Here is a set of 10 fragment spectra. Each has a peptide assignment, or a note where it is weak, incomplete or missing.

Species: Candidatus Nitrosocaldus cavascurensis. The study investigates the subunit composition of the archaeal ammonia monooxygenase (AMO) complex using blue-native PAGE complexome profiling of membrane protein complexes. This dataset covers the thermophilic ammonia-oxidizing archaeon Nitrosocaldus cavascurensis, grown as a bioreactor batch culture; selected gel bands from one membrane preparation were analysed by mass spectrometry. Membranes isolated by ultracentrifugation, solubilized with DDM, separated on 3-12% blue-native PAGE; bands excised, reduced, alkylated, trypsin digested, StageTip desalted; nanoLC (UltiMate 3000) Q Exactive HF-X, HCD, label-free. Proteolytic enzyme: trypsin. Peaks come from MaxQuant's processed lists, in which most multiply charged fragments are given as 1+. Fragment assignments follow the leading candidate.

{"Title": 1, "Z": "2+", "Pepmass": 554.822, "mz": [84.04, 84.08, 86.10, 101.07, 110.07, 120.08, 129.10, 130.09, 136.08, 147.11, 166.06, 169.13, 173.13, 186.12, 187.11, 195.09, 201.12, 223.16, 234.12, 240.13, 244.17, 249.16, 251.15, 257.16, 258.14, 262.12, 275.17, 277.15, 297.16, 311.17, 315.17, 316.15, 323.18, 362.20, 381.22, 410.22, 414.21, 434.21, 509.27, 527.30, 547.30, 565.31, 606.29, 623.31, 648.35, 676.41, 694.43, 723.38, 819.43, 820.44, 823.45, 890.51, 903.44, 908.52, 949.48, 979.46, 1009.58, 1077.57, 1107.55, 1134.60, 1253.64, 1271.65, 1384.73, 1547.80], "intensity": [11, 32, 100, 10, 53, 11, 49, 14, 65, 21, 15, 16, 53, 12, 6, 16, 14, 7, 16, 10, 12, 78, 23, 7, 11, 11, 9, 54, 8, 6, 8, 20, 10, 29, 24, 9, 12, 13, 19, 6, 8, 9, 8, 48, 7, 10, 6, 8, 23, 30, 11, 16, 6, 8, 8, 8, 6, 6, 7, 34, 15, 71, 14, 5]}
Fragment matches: nothing assigned
Match: no peptide assigned

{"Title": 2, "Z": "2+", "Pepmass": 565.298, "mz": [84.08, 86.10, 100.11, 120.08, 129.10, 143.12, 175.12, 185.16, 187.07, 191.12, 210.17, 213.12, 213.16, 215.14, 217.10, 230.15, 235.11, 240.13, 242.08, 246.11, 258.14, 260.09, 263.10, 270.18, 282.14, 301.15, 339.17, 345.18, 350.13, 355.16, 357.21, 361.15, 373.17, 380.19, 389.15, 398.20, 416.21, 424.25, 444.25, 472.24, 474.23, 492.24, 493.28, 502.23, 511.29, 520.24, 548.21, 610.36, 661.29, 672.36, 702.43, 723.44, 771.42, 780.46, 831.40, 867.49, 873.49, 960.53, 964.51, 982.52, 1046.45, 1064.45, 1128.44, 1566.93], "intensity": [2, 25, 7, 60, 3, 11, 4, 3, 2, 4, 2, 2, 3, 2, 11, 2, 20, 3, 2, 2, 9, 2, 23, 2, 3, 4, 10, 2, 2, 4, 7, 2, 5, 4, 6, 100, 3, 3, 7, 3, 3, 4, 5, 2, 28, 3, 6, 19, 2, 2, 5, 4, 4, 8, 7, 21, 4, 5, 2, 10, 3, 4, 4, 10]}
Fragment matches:
301.15 y3
398.20 y4
511.29 y5
610.36 y6
723.44 y7
780.46 y8
867.49 y9
982.52 y10
263.10 b2
350.13 b3
520.24 b5
129.10 y1-H2O
380.19 y4-H2O
964.51 y10-H2O
389.15 b4-H2O
502.23 b5-H2O
235.11 a2
492.24 a5
185.16 int(LV-CO)
213.16 int(LV)
240.13 int(SGL-H2O)
242.08 int(DSG-H2O)
258.14 int(SGL)
260.09 int(DSG)
270.18 int(GLV)
357.21 int(SGLV)
373.17 int(DSGL)
84.08 K-NH3 immonium
86.10 L/I immonium
120.08 F immonium
Match: FDSGLVLPN[-17.0265]GK (70%)

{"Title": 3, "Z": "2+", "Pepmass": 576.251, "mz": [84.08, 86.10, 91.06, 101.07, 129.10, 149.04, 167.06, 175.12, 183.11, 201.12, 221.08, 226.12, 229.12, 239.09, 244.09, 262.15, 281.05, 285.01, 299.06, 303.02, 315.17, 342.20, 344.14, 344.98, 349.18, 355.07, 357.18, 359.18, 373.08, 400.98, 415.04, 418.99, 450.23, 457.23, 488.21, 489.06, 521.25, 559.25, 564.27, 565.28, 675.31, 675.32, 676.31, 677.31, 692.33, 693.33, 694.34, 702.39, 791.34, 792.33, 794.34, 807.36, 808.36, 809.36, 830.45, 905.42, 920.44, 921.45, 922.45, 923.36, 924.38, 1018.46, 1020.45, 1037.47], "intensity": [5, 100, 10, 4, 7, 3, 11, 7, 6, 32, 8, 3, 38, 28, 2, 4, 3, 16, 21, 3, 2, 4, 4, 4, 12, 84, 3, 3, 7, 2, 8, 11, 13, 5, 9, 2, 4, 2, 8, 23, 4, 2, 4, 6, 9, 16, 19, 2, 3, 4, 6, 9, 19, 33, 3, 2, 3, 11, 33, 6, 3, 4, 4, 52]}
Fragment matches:
175.12 y1
521.25 y4
794.34 y7
229.12 b2
359.18 y2-H2O
201.12 a2
Match: VEEGSESGW[+15.9949]R (30%)

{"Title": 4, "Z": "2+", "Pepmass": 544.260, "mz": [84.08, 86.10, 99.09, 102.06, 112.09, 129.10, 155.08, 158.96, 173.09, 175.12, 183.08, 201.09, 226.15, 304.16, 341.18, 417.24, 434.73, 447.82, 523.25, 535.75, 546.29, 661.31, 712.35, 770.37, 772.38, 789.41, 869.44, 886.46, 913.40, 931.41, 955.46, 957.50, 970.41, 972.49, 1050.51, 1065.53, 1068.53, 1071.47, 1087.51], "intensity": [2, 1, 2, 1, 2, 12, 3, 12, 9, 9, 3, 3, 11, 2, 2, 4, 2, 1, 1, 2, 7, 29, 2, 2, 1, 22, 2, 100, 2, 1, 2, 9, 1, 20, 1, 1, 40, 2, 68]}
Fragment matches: nothing assigned
Match: none found

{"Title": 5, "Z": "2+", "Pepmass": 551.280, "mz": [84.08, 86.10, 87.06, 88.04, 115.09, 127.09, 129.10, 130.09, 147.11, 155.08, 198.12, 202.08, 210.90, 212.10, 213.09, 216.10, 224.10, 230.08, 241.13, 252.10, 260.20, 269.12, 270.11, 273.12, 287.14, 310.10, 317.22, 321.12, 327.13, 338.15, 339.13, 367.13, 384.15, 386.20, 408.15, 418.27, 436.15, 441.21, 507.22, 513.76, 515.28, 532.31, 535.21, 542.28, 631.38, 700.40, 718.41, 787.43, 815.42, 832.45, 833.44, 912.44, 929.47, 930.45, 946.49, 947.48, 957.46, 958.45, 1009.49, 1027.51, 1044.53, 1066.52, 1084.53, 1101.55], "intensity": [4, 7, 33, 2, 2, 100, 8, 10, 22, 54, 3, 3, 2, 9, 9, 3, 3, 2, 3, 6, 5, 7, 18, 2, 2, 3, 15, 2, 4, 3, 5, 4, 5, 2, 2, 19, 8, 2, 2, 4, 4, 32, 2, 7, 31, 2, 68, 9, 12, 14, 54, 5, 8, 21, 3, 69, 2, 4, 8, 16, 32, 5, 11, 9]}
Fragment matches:
147.11 y1
260.20 y2
317.22 y3
418.27 y4
532.31 y5
631.38 y6
718.41 y7
833.44 y8
947.48 y9
1044.53 y10
155.08 b2
269.12 b3
384.15 b4
129.10 y1-H2O
130.09 y1-NH3
515.28 y5-NH3
700.40 y7-H2O
815.42 y8-H2O
929.47 y9-H2O
930.45 y9-NH3
1027.51 y10-NH3
513.76 y10-H2O²⁺
252.10 b3-NH3
367.13 b4-NH3
127.09 a2
241.13 a3
542.28 p-H2O²⁺
1101.55 p
202.08 int(NN[+0.9840]-CO)
212.10 int(PN)
216.10 int(NT)
230.08 int(NN[+0.9840])
273.12 int(NTG)
327.13 int(PNN[+0.9840])
386.20 int(NTGI)
84.08 K-NH3 immonium
86.10 L/I immonium
87.06 N immonium
Match: GPNN[+0.9840]SVNTGIK (65%) or GPN[+0.9840]NSVNTGIK (30%)

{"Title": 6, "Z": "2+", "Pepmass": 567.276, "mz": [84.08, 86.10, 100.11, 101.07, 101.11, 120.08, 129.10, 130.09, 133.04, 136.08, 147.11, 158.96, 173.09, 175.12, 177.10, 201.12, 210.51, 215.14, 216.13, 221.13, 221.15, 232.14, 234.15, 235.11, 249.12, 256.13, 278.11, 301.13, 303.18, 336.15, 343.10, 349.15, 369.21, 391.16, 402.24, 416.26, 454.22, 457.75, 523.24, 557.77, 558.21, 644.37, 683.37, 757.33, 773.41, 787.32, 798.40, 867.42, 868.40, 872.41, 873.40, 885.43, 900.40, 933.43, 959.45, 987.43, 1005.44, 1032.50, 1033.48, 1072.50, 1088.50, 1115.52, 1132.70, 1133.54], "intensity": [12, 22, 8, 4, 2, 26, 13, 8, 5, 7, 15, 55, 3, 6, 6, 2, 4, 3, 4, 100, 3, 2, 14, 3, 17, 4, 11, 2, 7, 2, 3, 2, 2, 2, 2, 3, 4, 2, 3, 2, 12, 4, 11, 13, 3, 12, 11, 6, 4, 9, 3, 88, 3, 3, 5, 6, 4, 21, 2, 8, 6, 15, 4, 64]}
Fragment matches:
147.11 y1
234.15 y2
798.40 y7
885.43 y8
1032.50 y9
249.12 b2
336.15 b3
787.32 b7
900.40 b8
129.10 y1-H2O
130.09 y1-NH3
216.13 y2-H2O
867.42 y8-H2O
868.40 y8-NH3
221.13 a2
872.41 a8
1133.54 p
201.12 int(TV)
235.11 int(FS)
84.08 K-NH3 immonium
86.10 L/I immonium
101.11 K immonium
120.08 F immonium
Match: TFSDTVNISK and a sodium ion in place of a proton (+21.982 Da), position not fixed by the fragments (90%)

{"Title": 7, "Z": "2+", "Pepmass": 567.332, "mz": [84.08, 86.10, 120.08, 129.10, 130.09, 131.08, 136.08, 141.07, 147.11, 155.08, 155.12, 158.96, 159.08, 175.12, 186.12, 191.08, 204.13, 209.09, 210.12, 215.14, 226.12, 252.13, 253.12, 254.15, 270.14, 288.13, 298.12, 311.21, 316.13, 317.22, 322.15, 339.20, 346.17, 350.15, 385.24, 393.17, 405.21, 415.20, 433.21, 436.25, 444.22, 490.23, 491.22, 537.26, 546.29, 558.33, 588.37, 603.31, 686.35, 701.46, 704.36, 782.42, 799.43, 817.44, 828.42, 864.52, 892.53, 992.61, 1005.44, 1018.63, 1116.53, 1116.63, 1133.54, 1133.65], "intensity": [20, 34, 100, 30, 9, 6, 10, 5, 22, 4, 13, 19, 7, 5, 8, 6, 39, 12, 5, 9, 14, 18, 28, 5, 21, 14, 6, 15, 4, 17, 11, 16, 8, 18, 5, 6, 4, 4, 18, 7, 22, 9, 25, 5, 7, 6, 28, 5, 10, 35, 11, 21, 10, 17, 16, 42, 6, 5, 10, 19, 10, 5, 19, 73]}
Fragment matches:
147.11 y1
204.13 y2
317.22 y3
588.37 y6
701.46 y7
864.52 y8
992.61 y9
270.14 b2
433.21 b3
546.29 b4
603.31 b5
704.36 b6
817.44 b7
129.10 y1-H2O
130.09 y1-NH3
186.12 y2-H2O
252.13 b2-H2O
253.12 b2-NH3
415.20 b3-H2O
686.35 b6-H2O
799.43 b7-H2O
405.21 a3
558.33 p-H2O²⁺
1133.65 p
385.24 int(LGTL)
84.08 K-NH3 immonium
86.10 L/I immonium
136.08 Y immonium
Match: [+26.0157]-DKYLGTLLGK (85%)
Monoisotopic mass: 1132.6492 Da | Matched intensity: 53% | Bonds covered: 9 of 9

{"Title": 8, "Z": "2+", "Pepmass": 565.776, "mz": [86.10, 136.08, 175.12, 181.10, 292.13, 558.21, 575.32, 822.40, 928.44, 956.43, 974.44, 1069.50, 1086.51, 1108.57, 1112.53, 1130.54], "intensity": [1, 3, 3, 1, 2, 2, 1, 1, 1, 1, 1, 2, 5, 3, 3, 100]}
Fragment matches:
175.12 y1
575.32 y5
292.13 b2
956.43 b8
822.40 y7-NH3
928.44 a8
1130.54 p
86.10 L/I immonium
136.08 Y immonium
Match: YQIEEVATR with a sodium ion in place of a proton (+21.982 Da) (unlocalised) (40%)

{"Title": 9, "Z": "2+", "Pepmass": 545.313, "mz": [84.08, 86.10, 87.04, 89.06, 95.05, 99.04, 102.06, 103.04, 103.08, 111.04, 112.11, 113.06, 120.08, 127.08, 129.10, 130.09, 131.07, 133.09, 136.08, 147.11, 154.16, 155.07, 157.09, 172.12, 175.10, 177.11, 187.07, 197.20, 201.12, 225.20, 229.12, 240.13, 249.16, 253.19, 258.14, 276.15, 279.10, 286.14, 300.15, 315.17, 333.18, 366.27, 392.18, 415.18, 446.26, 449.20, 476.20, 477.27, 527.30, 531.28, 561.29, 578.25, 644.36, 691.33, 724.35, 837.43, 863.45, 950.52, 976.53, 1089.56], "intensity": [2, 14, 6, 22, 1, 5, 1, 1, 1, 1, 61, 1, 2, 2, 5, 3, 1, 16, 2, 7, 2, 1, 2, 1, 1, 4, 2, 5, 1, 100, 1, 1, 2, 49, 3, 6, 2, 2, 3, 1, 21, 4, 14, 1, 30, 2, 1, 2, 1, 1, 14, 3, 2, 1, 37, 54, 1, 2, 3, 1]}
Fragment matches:
147.11 y1
276.15 y2
333.18 y3
446.26 y4
561.29 y5
724.35 y6
837.43 y7
950.52 y8
253.19 b2
366.27 b3
644.36 b5
129.10 y1-H2O
130.09 y1-NH3
258.14 y2-H2O
315.17 y3-H2O
112.11 a1
225.20 a2
187.07 int(GE)
201.12 int(DI-CO)
229.12 int(DI)
279.10 int(YD)
300.15 int(IGE)
392.18 int(IYD)
415.18 int(DIGE)
449.20 int(YDIG)
84.08 K-NH3 immonium
86.10 L/I immonium
102.06 E immonium
136.08 Y immonium
Match: [+26.0157]-LLIYDIGEK (85%)
Monoisotopic mass: 1088.6118 Da | Matched intensity: 82% | Bonds covered: 8 of 8

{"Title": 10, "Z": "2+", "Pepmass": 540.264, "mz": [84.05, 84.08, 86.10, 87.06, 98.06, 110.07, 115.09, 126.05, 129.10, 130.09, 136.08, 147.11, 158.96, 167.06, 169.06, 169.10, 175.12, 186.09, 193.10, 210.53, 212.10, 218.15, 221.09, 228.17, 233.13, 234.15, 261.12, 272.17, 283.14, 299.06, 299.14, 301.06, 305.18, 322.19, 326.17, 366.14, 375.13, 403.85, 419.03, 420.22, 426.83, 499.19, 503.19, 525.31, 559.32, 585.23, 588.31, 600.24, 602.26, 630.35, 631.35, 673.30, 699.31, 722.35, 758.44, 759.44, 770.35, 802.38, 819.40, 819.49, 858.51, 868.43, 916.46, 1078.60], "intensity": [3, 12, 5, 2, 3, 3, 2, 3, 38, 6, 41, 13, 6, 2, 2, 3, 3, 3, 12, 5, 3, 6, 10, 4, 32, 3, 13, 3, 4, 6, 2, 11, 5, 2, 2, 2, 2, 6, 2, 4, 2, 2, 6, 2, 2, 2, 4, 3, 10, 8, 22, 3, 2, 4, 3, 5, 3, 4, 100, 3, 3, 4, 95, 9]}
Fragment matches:
147.11 y1
218.15 y2
559.32 y5
722.35 y6
819.40 y7
916.46 y8
261.12 b2
129.10 y1-H2O
130.09 y1-NH3
802.38 y7-NH3
503.19 b4-H2O
233.13 a2
375.13 int(PM[+31.9898]N)
600.24 int(PPM[+31.9898]NQ)
602.26 int(PM[+31.9898]NQV)
673.30 int(PM[+31.9898]NQVA)
699.31 int(PPM[+31.9898]NQV)
84.05 Q-NH3 immonium
84.08 K-NH3 immonium
87.06 N immonium
136.08 Y immonium
Match: YPPM[+31.9898]NQVAK (90%)
Chemical formula: C47H74N12O15S | Monoisotopic mass: 1078.5117 Da | Matched intensity: 67% | Bonds covered: 6 of 8